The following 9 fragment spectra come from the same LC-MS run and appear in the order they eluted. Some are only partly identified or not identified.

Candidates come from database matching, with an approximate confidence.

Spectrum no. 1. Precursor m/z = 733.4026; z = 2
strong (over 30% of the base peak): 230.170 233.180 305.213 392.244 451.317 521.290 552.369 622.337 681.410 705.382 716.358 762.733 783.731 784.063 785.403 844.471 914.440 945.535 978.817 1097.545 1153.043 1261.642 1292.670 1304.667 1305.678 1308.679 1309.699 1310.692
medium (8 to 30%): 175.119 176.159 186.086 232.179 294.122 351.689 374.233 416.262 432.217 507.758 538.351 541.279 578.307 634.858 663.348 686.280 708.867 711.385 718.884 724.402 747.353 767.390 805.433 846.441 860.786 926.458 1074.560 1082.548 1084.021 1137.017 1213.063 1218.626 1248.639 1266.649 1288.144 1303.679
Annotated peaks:
- whole tag, 305.213
- b1, 392.244
- y1, 451.317
- b2, 521.290
- y2, 552.369
- b3, 622.337
- y3, 681.410
- p-H2O^2+, 724.402
- b4-H2O, 767.390
- b4, 785.403
- y4, 844.471
- b5, 914.440
- y5, 945.535
- y6, 1074.560
Leading candidate: (+304.21)-SETYETK(+304.21)
How sure: 99%
Close rivals: none found
Modified residues: a TMTpro tag on the N-terminus and a TMTpro tag on K7; Theoretical neutral mass: 1464.7957 Da; Precursor neutral mass: 1464.791 Da; Specificity: one end was not made by the enzyme

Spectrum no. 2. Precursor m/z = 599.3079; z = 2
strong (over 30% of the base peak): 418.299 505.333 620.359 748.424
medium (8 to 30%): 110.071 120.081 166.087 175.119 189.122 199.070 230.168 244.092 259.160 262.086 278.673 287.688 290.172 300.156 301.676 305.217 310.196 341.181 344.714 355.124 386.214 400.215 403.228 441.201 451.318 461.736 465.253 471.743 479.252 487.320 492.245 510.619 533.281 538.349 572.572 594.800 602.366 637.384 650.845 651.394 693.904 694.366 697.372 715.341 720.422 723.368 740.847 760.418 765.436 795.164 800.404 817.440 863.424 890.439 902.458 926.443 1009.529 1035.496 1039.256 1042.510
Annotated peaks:
- y2, 189.122
- y3, 290.172
- whole tag, 305.217
- b1, 418.299
- b2-H2O, 487.320
- b2, 505.333
- b3, 620.359
- a4, 720.422
- b4, 748.424
- b5-H2O, 890.439
Leading candidate: (+304.21)-LSDQC(+57.02)TGL
How sure: 98%
Close rivals: none found
Modified residues: a TMTpro tag on the N-terminus and carbamidomethylation on C5; Theoretical neutral mass: 1196.6032 Da; Species: Homo sapiens; Precursor neutral mass: 1196.601 Da; Specificity: one end was not made by the enzyme

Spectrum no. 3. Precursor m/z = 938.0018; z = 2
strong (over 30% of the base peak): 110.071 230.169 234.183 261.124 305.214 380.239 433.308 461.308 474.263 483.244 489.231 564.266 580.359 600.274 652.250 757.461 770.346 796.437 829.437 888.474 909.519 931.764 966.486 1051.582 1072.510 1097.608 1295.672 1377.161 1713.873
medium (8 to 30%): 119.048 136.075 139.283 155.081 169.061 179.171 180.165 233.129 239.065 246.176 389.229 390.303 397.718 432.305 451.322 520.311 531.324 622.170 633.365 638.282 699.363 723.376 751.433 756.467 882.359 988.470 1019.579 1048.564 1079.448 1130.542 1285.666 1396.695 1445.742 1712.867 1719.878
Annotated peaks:
- whole tag, 305.214
- a2, 433.308
- y1, 451.322
- b2, 461.308
- y2, 580.359
- y4, 796.437
- y5, 909.519
- b7, 966.486
- y9, 1285.666
- y10-H2O, 1396.695
Leading candidate: (+304.21)-GVEGGFDLSEEK(+304.21)
How sure: 99%
Close rivals: none found
Modified residues: a TMTpro tag on the N-terminus and a TMTpro tag on K12; Theoretical neutral mass: 1873.9919 Da; Species: Homo sapiens; Precursor neutral mass: 1873.989 Da; Specificity: one end was not made by the enzyme

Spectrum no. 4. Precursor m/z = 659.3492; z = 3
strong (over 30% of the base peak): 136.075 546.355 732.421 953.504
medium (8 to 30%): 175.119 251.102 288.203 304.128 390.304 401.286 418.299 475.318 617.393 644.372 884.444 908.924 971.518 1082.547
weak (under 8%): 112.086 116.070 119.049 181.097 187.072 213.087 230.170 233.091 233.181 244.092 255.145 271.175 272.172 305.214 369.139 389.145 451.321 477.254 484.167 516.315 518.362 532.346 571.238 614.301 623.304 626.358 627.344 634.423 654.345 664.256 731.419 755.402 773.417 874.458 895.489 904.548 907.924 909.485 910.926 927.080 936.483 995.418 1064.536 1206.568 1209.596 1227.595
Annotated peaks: no assignments
Leading candidate: not identified
Precursor neutral mass: 1975.026 Da

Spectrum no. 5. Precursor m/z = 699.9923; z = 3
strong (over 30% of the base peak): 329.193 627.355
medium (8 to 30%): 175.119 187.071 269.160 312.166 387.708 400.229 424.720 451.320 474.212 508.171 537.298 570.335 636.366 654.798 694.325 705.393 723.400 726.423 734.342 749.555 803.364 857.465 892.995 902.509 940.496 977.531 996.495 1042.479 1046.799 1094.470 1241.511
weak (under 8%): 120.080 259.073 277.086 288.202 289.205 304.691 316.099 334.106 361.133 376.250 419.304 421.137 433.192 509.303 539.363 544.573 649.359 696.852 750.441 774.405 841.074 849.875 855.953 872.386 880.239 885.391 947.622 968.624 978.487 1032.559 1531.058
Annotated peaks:
- y1, 175.119
- GE internal, 187.071
- EM(+15.99)-H2O internal, 259.073
- EM(+15.99) internal, 277.086
- y3-NH3, 312.166
- y3, 329.193
- GEM(+15.99) internal, 334.106
- SSGE internal, 361.133
- y4, 400.229
- SGEM(+15.99) internal, 421.137
- b2-H3PO4, 537.298
- y6, 570.335
- y7, 627.355
- b3-H3PO4, 636.366
- b4-H3PO4, 723.400
- y8, 726.423
- b3, 734.342
- b4-H2O, 803.364
- y9, 857.465
- y10-CH4SO, 940.496
- b7-H3PO4, 996.495
- b7, 1094.470
- b8, 1241.511
Leading candidate: (+304.21)-S(+79.97)YVSSGEM(+15.99)MVGGLAPGR
How sure: 98%
Close rivals: none found
Modified residues: a TMTpro tag on the N-terminus, phosphorylation on S1 and oxidation on M8; Theoretical neutral mass: 2096.9597 Da; Species: Homo sapiens; Precursor neutral mass: 2096.955 Da

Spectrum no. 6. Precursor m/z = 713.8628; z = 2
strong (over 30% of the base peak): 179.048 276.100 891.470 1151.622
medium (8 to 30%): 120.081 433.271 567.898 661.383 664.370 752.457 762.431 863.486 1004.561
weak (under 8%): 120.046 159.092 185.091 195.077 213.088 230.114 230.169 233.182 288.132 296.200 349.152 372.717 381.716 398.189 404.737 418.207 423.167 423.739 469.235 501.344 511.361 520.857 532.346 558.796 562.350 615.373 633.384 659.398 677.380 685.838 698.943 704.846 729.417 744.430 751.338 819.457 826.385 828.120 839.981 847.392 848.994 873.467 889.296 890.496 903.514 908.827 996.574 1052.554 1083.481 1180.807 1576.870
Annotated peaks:
- immonium F, 120.081
- y1, 179.048
- y2, 276.100
- y3, 423.167
- b1, 433.271
- a3, 633.384
- b3, 661.383
- b4, 762.431
- b5-H2O, 873.467
- b5, 891.470
- b6, 1004.561
- b7, 1151.622
Leading candidate: (+304.21)-QVETELFPC(+57.02)
How sure: 99%
Close rivals: none found
Modified residues: a TMTpro tag on the N-terminus and carbamidomethylation on C9; Theoretical neutral mass: 1425.7135 Da; Precursor neutral mass: 1425.711 Da; Specificity: one end was not made by the enzyme

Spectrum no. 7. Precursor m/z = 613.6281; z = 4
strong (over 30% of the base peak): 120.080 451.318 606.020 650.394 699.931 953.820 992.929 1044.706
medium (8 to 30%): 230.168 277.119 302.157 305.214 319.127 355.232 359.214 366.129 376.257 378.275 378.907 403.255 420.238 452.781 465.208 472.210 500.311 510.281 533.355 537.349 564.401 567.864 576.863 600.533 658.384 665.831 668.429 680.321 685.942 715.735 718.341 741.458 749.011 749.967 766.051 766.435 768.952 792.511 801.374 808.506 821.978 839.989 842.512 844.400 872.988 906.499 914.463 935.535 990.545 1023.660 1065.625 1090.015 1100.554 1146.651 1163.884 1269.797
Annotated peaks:
- immonium F, 120.080
- whole tag, 305.214
- y1, 451.318
- y2, 564.401
- b6-H2O^2+, 567.864
- b6^2+, 576.863
- b7^2+, 650.394
- b8^2+, 699.931
- b13-NH3^2+, 935.535
Leading candidate: (+304.21)-K(+304.21)VTGASFVVFNGALK(+304.21) picked at isotope +1
How sure: 90%
Close rivals: none found
Modified residues: a TMTpro tag on the N-terminus, a TMTpro tag on K1 and a TMTpro tag on K15; Theoretical neutral mass: 2449.4879 Da; Species: Homo sapiens; Precursor neutral mass: 2450.483 Da (M+1 peak)

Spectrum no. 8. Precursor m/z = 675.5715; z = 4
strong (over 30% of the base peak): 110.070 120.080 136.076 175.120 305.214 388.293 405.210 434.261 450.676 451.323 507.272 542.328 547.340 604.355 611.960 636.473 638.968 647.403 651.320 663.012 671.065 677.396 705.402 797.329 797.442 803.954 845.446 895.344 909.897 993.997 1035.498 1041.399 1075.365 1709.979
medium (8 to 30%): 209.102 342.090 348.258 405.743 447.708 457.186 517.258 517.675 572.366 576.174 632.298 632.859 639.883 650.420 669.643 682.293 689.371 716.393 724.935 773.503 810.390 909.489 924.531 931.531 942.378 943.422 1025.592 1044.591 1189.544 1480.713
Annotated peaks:
- immonium F, 120.080
- immonium Y, 136.076
- y1, 175.120
- whole tag, 305.214
- b1, 434.261
- b2, 547.340
- y5, 682.293
- y6, 797.329
- b5, 924.531
- y8, 1041.399
Leading candidate: (+304.21)-ELYTLLNENYVEDDDNMFR picked at isotope +2
How sure: 90%
Close rivals: none found
Modified residues: a TMTpro tag on the N-terminus; Theoretical neutral mass: 2696.2601 Da; Precursor neutral mass: 2698.257 Da (M+2 peak)

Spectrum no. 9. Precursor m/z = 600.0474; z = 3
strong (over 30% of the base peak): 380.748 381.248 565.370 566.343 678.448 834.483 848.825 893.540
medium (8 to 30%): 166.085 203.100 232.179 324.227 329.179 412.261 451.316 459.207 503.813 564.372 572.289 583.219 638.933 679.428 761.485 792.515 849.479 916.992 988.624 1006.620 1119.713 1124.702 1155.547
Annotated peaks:
- LTN internal, 329.179
- y1, 451.316
- b2, 565.370
- y2, 566.343
- b3, 678.448
- y3, 679.428
- b4-H2O, 761.485
- y4, 792.515
- b5, 893.540
- b6-H2O, 988.624
- b6, 1006.620
- b7, 1119.713
Leading candidate: (+304.21)-FLLTNLLLDK(+304.21)
How sure: 99%
Close rivals: none found
Modified residues: a TMTpro tag on the N-terminus and a TMTpro tag on K10; Theoretical neutral mass: 1797.1261 Da; Species: Homo sapiens; Precursor neutral mass: 1797.120 Da; Specificity: one end was not made by the enzyme

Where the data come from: Biological source: Homo sapiens. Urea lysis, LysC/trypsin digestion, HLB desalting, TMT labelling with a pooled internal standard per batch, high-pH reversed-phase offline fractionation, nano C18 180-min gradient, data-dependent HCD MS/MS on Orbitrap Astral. Experimental condition: run type: fraction series; material: spinal cord tissue; extract: high-pH reversed-phase peptide fraction; fraction: 56. The digest was prepared with trypsin. Instrument: Orbitrap Astral; fragmentation: HCD.